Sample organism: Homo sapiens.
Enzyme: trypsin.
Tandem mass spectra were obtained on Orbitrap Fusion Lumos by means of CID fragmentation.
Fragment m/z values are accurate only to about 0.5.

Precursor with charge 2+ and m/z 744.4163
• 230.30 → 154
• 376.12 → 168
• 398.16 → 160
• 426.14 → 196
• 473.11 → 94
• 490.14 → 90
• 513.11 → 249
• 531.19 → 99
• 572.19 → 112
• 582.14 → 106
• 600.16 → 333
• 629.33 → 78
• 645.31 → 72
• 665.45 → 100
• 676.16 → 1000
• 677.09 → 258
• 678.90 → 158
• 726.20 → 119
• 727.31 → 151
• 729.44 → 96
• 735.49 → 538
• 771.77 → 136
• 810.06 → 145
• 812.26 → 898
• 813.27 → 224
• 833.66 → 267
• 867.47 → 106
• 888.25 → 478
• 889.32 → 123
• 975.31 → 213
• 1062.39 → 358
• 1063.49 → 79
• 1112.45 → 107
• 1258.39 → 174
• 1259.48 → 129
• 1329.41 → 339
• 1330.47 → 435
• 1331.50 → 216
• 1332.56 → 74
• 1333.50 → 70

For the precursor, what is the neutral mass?
1486.818 Da, which is the difference m/z − 1.00728 multiplied by 2.

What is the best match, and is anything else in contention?
[TMT6plex]-PVSSPDWNK[TMT6plex] - 99%

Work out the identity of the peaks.
  676.16 y3
  812.26 b6
  735.49 prec-H2O^2+
  888.25 y5
  1062.39 y7
  600.16 b4
  677.09 y3 M+1
  513.11 b3
  813.27 b6 M+1
  975.31 y6
  426.14 b2
  376.12 y1
  398.16 a2
  889.32 y5 M+1
  572.19 a4 or y8-H2O^2+
  1112.45 b8
  582.14 b4-H2O
  473.11 y2-NH3
  490.14 y2
  1063.49 y7 M+1

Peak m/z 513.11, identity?
m/z 513.11 is assigned as b3, that is, the first 3 residues (PVS), charge 1+.